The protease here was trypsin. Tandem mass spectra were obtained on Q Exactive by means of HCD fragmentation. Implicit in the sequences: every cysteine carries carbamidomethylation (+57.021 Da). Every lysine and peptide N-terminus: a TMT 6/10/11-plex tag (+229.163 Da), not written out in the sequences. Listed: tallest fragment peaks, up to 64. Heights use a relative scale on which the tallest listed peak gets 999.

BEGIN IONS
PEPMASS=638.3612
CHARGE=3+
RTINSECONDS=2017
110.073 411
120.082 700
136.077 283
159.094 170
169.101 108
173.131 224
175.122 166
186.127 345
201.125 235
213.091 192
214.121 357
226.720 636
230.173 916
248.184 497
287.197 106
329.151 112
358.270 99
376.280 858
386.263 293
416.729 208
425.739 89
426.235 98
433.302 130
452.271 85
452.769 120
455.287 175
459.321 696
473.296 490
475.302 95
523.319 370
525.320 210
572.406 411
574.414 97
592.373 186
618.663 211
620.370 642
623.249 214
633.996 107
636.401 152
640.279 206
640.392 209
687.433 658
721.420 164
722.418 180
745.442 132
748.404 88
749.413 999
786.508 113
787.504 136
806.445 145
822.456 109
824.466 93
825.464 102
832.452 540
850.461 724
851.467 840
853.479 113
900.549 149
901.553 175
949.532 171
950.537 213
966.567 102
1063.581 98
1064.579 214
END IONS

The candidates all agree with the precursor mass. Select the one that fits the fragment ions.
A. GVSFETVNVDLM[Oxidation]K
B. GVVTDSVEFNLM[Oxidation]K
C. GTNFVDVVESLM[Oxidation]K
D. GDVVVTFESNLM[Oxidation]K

Best fit: A
The b and y ion matches total 11 for A, 5 for B, 5 for C and 4 for D.

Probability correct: 99%
Fragment matches: 120.08 immonium F, 230.17 whole tag, 287.20 b1, 329.15 internal-NVD, 358.27 a2, 376.28 y1, 386.26 b2, 455.29 b3-18, 459.32 y2-64, 473.30 b3, 523.32 y2, 572.41 y3-64, 592.37 a4, 620.37 b4, 636.40 y3, 687.43 y4-64, 721.42 a5, 749.41 b5, 786.51 y5-64, 822.46 a6, 832.45 b6-18, 850.46 b6, 900.55 y6-64, 949.53 b7, 1063.58 b8